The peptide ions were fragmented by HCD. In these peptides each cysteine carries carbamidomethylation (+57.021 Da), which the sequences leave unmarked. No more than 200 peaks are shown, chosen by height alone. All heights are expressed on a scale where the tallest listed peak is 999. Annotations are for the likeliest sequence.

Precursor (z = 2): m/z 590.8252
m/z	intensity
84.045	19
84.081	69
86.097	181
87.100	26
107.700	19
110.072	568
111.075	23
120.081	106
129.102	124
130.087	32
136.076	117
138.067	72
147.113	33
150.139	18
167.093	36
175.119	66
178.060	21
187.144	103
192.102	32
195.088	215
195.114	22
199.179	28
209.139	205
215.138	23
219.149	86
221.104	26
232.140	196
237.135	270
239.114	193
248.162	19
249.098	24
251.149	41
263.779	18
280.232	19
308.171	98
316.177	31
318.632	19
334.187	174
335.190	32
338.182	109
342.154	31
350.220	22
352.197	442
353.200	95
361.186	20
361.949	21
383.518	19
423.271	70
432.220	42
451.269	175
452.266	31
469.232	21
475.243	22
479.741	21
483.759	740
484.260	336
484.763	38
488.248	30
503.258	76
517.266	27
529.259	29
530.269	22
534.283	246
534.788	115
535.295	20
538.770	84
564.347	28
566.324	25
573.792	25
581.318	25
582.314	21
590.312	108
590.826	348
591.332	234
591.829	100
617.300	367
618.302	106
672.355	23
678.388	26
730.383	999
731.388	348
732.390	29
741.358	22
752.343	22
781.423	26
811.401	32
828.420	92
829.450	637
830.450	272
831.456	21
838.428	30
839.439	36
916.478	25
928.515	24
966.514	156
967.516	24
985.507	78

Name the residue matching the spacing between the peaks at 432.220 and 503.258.
Difference 71.038, in line with alanine (A) (residue mass 71.037).

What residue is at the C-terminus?
The residue is arginine (R).

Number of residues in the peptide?
Length: 11 residues.

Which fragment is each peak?
175.119: y1, 232.140: y2, 361.186: y3, 432.220: y4, 503.258: y5, 617.300: y6, 730.383: y7, 829.450: y8, 966.514: y9, 483.759: y9 2+, 534.283: y10 2+, 215.138: b2, 352.197: b3, 451.269: b4, 564.347: b5, 678.388: b6, 475.243: y9-NH3 2+, 334.187: b3-H2O, 187.144: a2, 423.271: a4, 582.314: parent-NH3 2+, 590.826: parent 2+, 209.139: int HV-CO, 221.104: int TH-H2O, 237.135: int HV, 239.114: int TH, 338.182: int THV, 350.220: int HVL, 84.045: immonium E-H2O, 86.097: immonium L/I, 110.072: immonium H, 87.100: immonium L/I isotope, 111.075: immonium H isotope, 335.190: b3-H2O isotope, 353.200: b3 isotope, 484.260: y9 2+ isotope, 484.763: y9 2+ 2nd isotope, 534.788: y10 2+ isotope, 535.295: y10 2+ 2nd isotope, 591.332: parent 2+ isotope, 591.829: parent 2+ 2nd isotope, 618.302: y6 isotope, 731.388: y7 isotope, 732.390: y7 2nd isotope, 830.450: y8 isotope, 831.456: y8 2nd isotope, 967.516: y9 isotope

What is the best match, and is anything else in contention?
1) ITHVLNAAEGR (confidence 99%)

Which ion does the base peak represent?
The ion y7 gives the peak at m/z 730.383; it corresponds to the last 7 residues (LNAAEGR), charge 1+.

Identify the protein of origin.
Dual specificity protein phosphatase 3 (DUSP3, P51452), residues 56 to 66.

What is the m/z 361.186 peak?
At m/z 361.186 the ion is y3, which denotes the last 3 residues (EGR), charge 1+.